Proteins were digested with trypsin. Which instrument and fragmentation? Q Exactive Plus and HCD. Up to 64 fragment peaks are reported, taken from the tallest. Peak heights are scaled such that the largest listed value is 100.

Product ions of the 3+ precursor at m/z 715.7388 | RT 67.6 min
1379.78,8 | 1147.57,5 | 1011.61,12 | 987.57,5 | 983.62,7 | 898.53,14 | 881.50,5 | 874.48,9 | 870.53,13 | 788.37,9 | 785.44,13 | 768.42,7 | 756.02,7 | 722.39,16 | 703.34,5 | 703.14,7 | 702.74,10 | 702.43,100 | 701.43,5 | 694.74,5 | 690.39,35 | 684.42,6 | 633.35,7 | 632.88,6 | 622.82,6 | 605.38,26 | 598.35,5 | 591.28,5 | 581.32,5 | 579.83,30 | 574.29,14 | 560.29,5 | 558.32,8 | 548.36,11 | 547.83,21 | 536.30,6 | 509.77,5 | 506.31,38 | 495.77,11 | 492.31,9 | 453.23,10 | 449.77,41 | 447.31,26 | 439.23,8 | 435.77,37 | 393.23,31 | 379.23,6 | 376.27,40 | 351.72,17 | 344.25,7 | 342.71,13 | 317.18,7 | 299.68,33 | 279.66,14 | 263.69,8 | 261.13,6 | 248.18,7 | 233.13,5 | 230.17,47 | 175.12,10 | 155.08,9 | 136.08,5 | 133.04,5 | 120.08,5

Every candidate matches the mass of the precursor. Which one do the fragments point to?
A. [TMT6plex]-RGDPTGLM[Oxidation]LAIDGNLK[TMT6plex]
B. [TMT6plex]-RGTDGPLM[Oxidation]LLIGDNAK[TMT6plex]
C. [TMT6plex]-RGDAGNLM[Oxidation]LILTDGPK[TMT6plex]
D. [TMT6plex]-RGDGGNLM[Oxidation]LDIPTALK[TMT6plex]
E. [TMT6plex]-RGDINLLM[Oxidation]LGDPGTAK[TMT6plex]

Option: E; peptide: [TMT6plex]-RGDINLLM[Oxidation]LGDPGTAK[TMT6plex].

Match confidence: high, 99%
Assignments:
mz,ion
155.08,int. PG
230.17,intact tag
233.13,int. LM[Oxidation]-CO
261.13,int. LM[Oxidation]
279.66,b3++
342.71,y5-H2O++
351.72,y5++
376.27,y1
393.23,b5++
447.31,y2
449.77,b6++
506.31,b7++
548.36,y3
558.32,b3
579.83,b8++
605.38,y4
684.42,y5-H2O
702.43,y5
722.39,b11++
768.42,b5-NH3
785.44,b5
870.53,a6
874.48,y7
881.50,b6-NH3
898.53,b6
983.62,a7
987.57,y8
1011.61,b7
1379.78,b11-CH4SO